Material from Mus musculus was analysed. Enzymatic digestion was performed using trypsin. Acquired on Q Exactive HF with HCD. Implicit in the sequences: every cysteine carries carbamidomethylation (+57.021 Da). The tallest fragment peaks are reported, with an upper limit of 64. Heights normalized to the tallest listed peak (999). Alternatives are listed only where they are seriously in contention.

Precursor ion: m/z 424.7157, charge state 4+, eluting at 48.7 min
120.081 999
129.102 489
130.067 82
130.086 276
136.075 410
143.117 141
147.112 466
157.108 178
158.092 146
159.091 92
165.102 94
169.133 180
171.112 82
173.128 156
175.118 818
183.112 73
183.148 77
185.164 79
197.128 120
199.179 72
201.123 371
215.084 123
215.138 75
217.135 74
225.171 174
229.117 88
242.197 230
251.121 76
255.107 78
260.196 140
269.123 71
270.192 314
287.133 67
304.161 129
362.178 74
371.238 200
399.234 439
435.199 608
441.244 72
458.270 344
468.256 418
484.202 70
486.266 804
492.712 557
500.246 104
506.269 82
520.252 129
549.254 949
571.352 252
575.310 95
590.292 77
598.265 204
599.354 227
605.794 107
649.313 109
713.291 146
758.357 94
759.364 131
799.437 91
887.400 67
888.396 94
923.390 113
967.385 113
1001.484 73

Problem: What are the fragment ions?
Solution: 136.075 [Imm-Y] | 157.108 [y1-H2O] | 158.092 [y1-NH3] | 173.128 [int SL-CO] | 175.118 [y1] | 183.112 [int SL-H2O] | 201.123 [int SL] | 229.117 [int ID] | 242.197 [a2] | 270.192 [b2] | 287.133 [y2-NH3] | 304.161 [y2] | 371.238 [a3] | 399.234 [b3] | 435.199 [y3] | 458.270 [a4] | 468.256 [b4-H2O] | 484.202 [y7-NH3++] | 486.266 [b4] | 492.712 [y7++] | 500.246 [int IDRD] | 549.254 [y8++] | 571.352 [a5] | 598.265 [y4] | 599.354 [b5] | 605.794 [y9++] | 649.313 [y10++] | 713.291 [y5] | 967.385 [y7-NH3]

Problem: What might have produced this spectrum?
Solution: RIESLIDRDYMER (very strong, 99%)